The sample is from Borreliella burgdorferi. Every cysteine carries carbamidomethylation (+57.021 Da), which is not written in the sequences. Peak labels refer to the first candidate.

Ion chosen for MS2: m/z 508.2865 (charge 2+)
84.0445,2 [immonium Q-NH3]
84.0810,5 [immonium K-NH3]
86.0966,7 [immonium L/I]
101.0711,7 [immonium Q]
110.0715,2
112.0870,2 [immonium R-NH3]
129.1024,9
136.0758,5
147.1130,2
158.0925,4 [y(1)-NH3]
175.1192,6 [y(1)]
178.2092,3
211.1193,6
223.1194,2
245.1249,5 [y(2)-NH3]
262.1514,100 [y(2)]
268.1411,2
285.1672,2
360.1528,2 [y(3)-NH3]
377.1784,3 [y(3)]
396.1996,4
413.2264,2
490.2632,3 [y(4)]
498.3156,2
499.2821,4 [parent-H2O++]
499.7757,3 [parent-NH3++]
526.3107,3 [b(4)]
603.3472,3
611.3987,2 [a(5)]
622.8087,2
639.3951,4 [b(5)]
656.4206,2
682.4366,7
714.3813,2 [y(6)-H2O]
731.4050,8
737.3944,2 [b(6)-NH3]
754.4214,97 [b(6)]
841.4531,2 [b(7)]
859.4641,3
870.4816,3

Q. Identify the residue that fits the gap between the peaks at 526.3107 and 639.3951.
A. Spacing 113.0844 -> leucine or isoleucine (L/I), residue mass 113.0841.

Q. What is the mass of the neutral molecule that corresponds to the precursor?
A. In daltons, 1014.558, from (m/z − 1.00728) × 2.

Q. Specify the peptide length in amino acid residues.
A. Number of residues: 8.

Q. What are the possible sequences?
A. (+42.01)-QIKNLN(+0.98)SR
Certainty: 0.85
Alternative assignments: none close

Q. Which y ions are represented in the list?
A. y1, y2, y3 and y4.